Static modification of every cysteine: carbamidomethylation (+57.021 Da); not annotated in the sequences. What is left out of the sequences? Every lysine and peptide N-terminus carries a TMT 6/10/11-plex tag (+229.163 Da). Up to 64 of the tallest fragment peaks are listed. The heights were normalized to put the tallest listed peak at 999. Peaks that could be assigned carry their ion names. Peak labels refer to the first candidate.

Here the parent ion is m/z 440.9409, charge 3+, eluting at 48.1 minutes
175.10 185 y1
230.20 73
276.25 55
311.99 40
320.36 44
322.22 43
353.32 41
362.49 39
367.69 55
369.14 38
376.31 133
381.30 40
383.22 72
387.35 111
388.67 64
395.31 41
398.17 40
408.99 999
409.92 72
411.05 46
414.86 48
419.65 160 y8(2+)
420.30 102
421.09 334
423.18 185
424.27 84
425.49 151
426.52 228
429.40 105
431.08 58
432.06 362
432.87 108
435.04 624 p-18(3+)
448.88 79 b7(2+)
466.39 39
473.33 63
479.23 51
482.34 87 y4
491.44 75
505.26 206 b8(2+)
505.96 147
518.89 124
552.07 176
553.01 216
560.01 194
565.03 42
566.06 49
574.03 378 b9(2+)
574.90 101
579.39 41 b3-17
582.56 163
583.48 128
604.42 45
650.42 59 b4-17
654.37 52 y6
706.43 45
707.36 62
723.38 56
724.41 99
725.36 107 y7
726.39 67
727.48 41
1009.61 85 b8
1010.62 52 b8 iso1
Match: RPIATAGLHR
Chance of being right: 99%
Modifications: only the fixed ones | Formula: C55[13C]4H102N19[15N]O14 | Monoisotopic mass: 1319.7989 Da | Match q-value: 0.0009 | Measured neutral mass: 1319.801 Da

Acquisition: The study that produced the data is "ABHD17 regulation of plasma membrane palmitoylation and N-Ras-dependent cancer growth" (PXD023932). organism=Homo sapiens. The sample: strain: OCI-AML3; material: cells. The digesting enzyme was trypsin. Spectra were acquired by CID fragmentation. Fragment masses are of low resolution, good to about 0.5 m/z.